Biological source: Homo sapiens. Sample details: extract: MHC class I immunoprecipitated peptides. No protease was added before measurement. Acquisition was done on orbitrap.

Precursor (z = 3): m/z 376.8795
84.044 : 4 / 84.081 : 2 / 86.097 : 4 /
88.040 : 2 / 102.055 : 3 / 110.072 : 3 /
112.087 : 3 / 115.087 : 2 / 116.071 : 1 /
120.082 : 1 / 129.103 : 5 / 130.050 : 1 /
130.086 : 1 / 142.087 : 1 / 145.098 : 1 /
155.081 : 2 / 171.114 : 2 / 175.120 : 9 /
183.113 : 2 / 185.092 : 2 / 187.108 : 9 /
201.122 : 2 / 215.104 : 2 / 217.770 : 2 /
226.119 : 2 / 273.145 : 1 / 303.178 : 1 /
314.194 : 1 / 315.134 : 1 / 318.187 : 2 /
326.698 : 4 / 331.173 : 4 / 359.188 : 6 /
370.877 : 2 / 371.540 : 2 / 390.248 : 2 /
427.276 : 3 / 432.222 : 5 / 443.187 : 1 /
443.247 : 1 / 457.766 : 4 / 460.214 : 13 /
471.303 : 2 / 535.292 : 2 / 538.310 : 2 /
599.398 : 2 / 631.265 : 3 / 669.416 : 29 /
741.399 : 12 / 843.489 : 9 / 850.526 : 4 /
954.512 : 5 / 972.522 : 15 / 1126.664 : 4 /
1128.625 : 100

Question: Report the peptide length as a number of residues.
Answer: 9 amino acid residues.

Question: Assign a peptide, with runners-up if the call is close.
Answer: RSSEPQIRR
Confidence: 99%

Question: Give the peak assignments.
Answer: {"imm. E-H2O": 84.044, "imm. L/I": 86.097, "imm. E": 102.055, "imm. R-NH3": 112.087, "y1": 175.120, "a3": 303.178, "y2-NH3": 314.194, "y5-NH3 2+": 326.698, "b3": 331.173, "p-H2O 3+": 370.877, "y3-NH3": 427.276, "a4": 432.222, "b4-NH3": 443.187, "y7 2+": 443.247, "b4": 460.214, "y5": 669.416, "b8": 954.512, "y8": 972.522, "p": 1128.625}

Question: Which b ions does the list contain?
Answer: b3, b4 and b8.

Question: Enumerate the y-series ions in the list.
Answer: y1, y5, y7 and y8.

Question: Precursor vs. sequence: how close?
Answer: Using the theoretical m/z of 376.8793, one obtains an error of +0.6 ppm.

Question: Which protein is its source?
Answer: SLIT-ROBO Rho GTPase-activating protein 1 (SRGAP1, Q7Z6B7), residues 1018 to 1026.